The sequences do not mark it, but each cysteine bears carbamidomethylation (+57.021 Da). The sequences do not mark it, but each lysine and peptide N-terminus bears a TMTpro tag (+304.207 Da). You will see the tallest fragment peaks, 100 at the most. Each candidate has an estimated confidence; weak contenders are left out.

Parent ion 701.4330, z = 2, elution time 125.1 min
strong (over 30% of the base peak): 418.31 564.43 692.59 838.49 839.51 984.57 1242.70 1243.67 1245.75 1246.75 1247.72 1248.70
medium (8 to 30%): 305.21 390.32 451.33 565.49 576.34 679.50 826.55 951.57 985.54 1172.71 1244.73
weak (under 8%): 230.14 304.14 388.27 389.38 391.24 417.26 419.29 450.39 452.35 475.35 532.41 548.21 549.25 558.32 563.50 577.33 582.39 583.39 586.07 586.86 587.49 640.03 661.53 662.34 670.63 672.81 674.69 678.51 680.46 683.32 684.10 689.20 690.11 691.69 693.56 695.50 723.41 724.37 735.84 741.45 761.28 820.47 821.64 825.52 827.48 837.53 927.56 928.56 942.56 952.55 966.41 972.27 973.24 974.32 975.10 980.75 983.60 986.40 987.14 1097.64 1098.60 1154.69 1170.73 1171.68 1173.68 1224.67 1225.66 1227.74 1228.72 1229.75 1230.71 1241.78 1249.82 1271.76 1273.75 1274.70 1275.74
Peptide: IGTFDLK
Confidence: 99%
Competing matches: none
Chemical formula: C53[13C]14H110N10[15N]4O17
Calculated monoisotopic mass: 1400.8524 Da
Precursor mass error: -0.7 ppm
Matched intensity: 54%
From protein: Delta(14)-sterol reductase LBR (LBR, Q14739)
Observed mass: 1400.851 Da
Annotated peaks:
451.33 → y1
564.43 → y2
679.50 → y3
826.55 → y4
927.56 → y5
984.57 → y6
418.31 → b1
475.35 → b2
576.34 → b3
723.41 → b4
838.49 → b5
951.57 → b6
661.53 → y3-H2O
558.32 → b3-H2O
390.32 → a1
695.50 → a4
692.59 → precursor-H2O^2
419.29 → b1 iso1
452.35 → y1 iso1
565.49 → y2 iso1
577.33 → b3 iso1
680.46 → y3 iso1
724.37 → b4 iso1
827.48 → y4 iso1
839.51 → b5 iso1
928.56 → y5 iso1
952.55 → b6 iso1
985.54 → y6 iso1

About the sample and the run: Organism(s): Homo sapiens. The proteins were cleaved with trypsin. Instrument used: Orbitrap Fusion. Fragmentation used: CID. The fragment scans are low resolution (about ±0.5 m/z).